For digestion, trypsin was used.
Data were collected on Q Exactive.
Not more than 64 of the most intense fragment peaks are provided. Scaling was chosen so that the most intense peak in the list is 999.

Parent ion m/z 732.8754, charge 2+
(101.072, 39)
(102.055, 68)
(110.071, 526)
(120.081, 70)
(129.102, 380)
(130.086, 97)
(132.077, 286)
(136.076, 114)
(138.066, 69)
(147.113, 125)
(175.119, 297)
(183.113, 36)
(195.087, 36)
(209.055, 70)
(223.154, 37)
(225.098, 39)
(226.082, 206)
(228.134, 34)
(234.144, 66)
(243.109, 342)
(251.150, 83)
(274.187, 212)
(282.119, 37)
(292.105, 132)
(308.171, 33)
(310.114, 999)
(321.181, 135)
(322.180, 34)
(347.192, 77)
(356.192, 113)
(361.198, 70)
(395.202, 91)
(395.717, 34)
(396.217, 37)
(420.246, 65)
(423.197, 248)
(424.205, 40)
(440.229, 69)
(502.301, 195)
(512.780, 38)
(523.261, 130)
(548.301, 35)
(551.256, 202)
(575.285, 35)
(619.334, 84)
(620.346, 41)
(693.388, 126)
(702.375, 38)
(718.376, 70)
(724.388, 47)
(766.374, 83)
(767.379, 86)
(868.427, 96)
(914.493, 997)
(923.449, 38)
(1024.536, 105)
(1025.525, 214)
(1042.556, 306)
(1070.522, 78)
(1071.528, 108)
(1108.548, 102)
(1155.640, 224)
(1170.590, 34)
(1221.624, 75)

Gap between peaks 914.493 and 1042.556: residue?
The gap is 128.063, which matches glutamine (Q), residue mass 128.059.

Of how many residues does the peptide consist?
Its length is 13 residues.

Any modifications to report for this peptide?
Negative.

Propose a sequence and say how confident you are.
- DGHIQPVTDVEVR: 0.99

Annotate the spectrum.
101.072 is immonium Q | 102.055 is immonium E | 110.071 is immonium H | 175.119 is y1+ | 195.087 is internal GH | 223.154 is internal HI-CO | 251.150 is internal HI | 274.187 is y2+ | 282.119 is a3+ | 292.105 is b3-H2O+ | 308.171 is internal GHI | 310.114 is b3+ | 395.202 is a4+ | 423.197 is b4+ | 502.301 is y4+ | 512.780 is y9-H2O++ | 523.261 is a5+ | 551.256 is b5+ | 718.376 is y6+ | 914.493 is y8+ | 1024.536 is y9-H2O+ | 1025.525 is y9-NH3+ | 1042.556 is y9+ | 1155.640 is y10+
Probably co-isolated: NQLNNIM(ox)AQVSSK [z=2] - 147.113 is y1+ | 234.144 is y2+ | 243.109 is b2+ | 356.192 is b3+ | 420.246 is y4+ | 548.301 is y5+ | 766.374 is y7+